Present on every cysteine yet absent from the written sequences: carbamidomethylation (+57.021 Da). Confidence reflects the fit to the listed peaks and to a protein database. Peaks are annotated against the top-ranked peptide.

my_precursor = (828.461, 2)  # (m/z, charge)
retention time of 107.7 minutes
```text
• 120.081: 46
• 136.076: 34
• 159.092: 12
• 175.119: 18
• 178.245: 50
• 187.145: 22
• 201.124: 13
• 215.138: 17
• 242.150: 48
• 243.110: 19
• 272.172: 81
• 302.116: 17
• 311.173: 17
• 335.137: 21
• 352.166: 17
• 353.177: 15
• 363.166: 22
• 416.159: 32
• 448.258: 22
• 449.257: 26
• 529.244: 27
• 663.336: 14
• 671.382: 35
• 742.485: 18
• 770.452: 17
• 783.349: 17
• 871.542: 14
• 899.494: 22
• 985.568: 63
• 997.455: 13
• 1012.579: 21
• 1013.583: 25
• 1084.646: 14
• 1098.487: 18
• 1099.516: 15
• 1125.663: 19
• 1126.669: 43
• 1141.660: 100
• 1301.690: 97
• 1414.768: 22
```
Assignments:
175.119: y1 +R
742.485: y6
985.568: y8 +NE
1084.646: y9 +V
1141.660: y10 +G
1301.690: y11 +C
1414.768: y12 +L
242.150: b3 +AGI
Leading candidate: AGILCGVNEVLELLR
Confidence: 99%
PTMs: only the fixed ones
Molecular formula: C72H126N20O22S
Measured neutral mass: 1654.907 Da
Residues the ladder does not order: A1-I3, N8-E9, V10-L14

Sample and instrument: Sample organism: Moorella thermoacetica ATCC 39073. Proteins extracted with 1% SDS and 8 M urea, sonicated, trypsin digested, C18 spin column cleanup; EASY-nano-LC 1200 coupled to Orbitrap Fusion Lumos, DDA, label-free. Sample details: strain: ATCC 39073. Digestion: trypsin. Recorded with HCD fragmentation (instrument: Orbitrap Fusion Lumos).